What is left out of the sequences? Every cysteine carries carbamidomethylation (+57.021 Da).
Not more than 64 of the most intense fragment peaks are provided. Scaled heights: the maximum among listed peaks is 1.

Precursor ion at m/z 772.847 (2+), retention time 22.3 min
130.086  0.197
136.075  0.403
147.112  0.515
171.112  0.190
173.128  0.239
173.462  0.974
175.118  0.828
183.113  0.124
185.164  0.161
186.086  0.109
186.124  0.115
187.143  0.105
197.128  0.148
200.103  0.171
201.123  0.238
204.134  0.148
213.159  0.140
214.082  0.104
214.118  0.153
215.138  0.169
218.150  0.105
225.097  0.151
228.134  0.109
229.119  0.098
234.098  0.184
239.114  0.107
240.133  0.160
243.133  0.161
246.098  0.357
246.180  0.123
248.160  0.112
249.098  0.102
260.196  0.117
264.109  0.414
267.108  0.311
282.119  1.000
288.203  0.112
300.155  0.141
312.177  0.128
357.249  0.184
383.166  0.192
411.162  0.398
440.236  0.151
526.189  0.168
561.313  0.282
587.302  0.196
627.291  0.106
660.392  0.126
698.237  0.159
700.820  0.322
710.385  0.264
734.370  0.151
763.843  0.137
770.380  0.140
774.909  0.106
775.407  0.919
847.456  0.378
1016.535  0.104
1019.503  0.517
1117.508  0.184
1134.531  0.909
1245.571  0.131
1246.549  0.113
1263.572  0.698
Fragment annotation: 175.12 y1, 201.12 internal-DI-28, 225.10 internal-SH, 229.12 internal-DI, 239.11 internal-HE-28, 249.10 internal-HE-18, 264.11 b3-18, 267.11 internal-HE, 282.12 b3, 312.18 y2, 383.17 a4, 411.16 b4, 440.24 y3, 526.19 b5, 587.30 y4, 698.24 b7, 700.82 y11^2, 734.37 y5, 763.84 precursor-18^2, 847.46 y6, 1019.50 y8, 1117.51 y9-17, 1134.53 y9, 1245.57 y10-18, 1246.55 y10-17, 1263.57 y10
Candidate: GSHEN[+0.9840]GDIFFQHR
Estimated probability: 0.99
PTMs: deamidation on N5
Molecular formula: C67H93N21O22
Cleavages seen: 10 of 12
Observed mass: 1543.679 Da
Order not shown by the fragments: G1-S2, G6-D7

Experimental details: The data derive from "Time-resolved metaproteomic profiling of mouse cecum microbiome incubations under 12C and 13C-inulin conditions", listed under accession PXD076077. The proteins underwent trypsin digestion. Instrument and fragmentation method: Orbitrap Fusion, HCD.